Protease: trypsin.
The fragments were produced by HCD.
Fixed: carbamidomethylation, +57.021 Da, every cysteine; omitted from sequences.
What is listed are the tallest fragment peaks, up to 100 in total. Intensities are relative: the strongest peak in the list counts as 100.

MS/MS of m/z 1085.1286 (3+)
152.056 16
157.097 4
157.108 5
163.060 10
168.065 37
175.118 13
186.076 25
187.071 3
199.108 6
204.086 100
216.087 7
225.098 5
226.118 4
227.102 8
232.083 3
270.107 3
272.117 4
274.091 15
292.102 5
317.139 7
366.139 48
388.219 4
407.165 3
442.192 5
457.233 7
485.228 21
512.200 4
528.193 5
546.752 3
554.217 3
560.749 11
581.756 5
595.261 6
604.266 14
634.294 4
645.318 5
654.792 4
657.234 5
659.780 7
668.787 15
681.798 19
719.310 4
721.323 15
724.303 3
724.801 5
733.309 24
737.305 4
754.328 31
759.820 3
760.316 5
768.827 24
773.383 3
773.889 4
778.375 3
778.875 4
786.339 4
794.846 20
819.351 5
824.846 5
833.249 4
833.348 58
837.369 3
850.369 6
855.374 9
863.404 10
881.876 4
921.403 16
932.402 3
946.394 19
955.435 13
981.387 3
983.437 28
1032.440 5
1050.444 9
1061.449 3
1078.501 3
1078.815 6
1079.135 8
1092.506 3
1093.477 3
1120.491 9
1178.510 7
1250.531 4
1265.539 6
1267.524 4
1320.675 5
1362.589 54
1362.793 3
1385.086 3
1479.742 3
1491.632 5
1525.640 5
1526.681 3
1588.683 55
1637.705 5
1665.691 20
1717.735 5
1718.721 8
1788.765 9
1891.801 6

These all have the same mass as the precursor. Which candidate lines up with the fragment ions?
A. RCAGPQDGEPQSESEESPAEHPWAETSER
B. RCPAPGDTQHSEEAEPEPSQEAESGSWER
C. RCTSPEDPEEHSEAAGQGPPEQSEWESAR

B fits best. Matched b and y ions by option: 4 for A, 33 for B and 2 for C.

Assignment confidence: 99%
Marked peaks: 175.118 (y1); 634.294 (y5); 721.323 (y6); 850.369 (y7); 921.403 (y8); 1050.444 (y9); 1178.510 (y10); 1265.539 (y11); 1362.589 (y12); 681.798 (y12++); 1491.632 (y13); 1588.683 (y14); 794.846 (y14++); 1717.735 (y15); 1788.765 (y16); 1250.531 (y22++); 1385.086 (y25++); 317.139 (b2); 485.228 (b4); 754.328 (b7); 855.374 (b8); 983.437 (b9); 1120.491 (b10); 560.749 (b10++); 604.266 (b11++); 668.787 (b12++); 733.309 (b13++); 768.827 (b14++); 1665.691 (b15); 833.348 (b15++); 881.876 (b16++); 1891.801 (b17); 946.394 (b17++); 157.108 (y1-H2O); 1032.440 (y9-H2O); 786.339 (y14-NH3++); 737.305 (b7-NH3); 837.369 (b8-H2O); 595.261 (b11-H2O++); 659.780 (b12-H2O++); 724.303 (b13-H2O++); 724.801 (b13-NH3++); 759.820 (b14-H2O++); 760.316 (b14-NH3++); 457.233 (a4); 955.435 (a9); 1092.506 (a10); 1637.705 (a15); 1079.135 (precursor-H2O+++); 199.108 (EP-CO internal); 225.098 (HS internal); 226.118 (APG internal); 227.102 (EP internal); 270.107 (PGD internal); 442.192 (EPSQ internal)